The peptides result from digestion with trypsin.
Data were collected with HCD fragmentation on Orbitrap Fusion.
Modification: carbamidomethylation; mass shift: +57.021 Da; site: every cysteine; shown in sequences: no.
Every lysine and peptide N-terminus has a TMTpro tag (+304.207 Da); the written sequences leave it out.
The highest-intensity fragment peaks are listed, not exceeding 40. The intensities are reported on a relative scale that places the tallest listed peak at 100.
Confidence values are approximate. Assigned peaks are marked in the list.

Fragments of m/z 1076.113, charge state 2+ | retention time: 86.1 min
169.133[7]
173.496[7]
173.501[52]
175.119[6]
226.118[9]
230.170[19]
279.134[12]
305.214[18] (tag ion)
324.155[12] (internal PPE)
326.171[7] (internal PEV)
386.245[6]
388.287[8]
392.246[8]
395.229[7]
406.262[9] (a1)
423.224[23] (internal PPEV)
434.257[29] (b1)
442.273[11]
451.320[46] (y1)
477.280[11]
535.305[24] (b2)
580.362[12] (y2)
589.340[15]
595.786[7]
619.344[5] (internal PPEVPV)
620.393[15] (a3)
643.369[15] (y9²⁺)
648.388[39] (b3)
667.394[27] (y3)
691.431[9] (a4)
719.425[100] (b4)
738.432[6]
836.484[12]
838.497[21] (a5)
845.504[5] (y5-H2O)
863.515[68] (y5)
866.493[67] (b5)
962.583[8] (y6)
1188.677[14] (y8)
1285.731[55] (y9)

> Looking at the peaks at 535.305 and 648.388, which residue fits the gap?
The observed gap, 113.083, agrees with the residue mass of leucine or isoleucine (L/I), 113.084.

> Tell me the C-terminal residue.
It is lysine (K).

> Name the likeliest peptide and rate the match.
{"ETLAFPPEVPVSEK": "99%"}